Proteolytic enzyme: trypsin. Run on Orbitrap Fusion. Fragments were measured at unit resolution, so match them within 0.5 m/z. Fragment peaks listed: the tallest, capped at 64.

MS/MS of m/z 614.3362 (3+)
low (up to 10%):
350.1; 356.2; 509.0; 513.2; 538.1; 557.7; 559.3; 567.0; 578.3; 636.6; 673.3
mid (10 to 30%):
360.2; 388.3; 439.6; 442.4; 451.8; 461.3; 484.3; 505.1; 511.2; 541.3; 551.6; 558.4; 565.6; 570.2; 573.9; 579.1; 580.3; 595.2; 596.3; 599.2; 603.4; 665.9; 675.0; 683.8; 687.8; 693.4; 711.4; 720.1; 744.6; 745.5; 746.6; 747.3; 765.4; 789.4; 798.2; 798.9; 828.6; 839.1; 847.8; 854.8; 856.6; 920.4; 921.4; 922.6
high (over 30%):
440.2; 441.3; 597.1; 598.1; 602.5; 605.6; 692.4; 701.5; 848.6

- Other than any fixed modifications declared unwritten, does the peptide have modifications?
  No, none.

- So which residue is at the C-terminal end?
  Lysine, written K.

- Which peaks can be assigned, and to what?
  701.5 = b14++ | 692.4 = b14-H2O++ | 440.2 = y4 | 597.1 = y12++ | 665.9 = b13++ | 505.1 = b4 | 921.4 = y9 | 511.2 = y5 | 920.4 = b9 | 711.4 = y7 | 847.8 = b17++ | 565.6 = b11++

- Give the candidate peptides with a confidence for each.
  RNAYGSPSSPLLSAPPVK [99%]

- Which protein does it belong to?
  Thylakoid lumenal protein TL20.3, chloroplastic (KP509_20G040100, A0A8T2SHX8), residues 259 to 276.

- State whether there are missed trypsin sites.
  1 (after R1).